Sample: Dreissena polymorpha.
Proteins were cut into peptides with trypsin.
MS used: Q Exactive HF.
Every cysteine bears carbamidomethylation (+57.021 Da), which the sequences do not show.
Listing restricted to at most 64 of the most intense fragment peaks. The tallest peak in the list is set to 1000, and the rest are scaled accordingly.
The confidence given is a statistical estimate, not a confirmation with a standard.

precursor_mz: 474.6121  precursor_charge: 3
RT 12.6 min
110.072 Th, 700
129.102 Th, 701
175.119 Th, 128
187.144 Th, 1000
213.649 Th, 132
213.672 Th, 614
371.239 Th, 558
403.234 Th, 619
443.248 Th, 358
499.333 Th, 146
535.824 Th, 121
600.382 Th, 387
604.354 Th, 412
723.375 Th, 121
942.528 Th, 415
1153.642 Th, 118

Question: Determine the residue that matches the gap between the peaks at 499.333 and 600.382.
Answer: Delta = 101.049; match: threonine (T) (residue mass 101.048).

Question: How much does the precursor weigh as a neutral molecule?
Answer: Subtract 1.00728 from the m/z and multiply the result by 3: 1420.814 Da.

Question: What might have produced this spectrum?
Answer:
  TLHKDQVTKPVR: very high

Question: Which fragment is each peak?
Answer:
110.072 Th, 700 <immonium H>
129.102 Th, 701 <unknown>
175.119 Th, 128 <y1+>
187.144 Th, 1000 <a2+>
213.649 Th, 132 <unknown>
213.672 Th, 614 <unknown>
371.239 Th, 558 <y3+>
403.234 Th, 619 <y10+++>
443.248 Th, 358 <unknown>
499.333 Th, 146 <y4+>
535.824 Th, 121 <y9++>
600.382 Th, 387 <y5+>
604.354 Th, 412 <y10++>
723.375 Th, 121 <b6+>
942.528 Th, 415 <y8+>
1153.642 Th, 118 <unknown>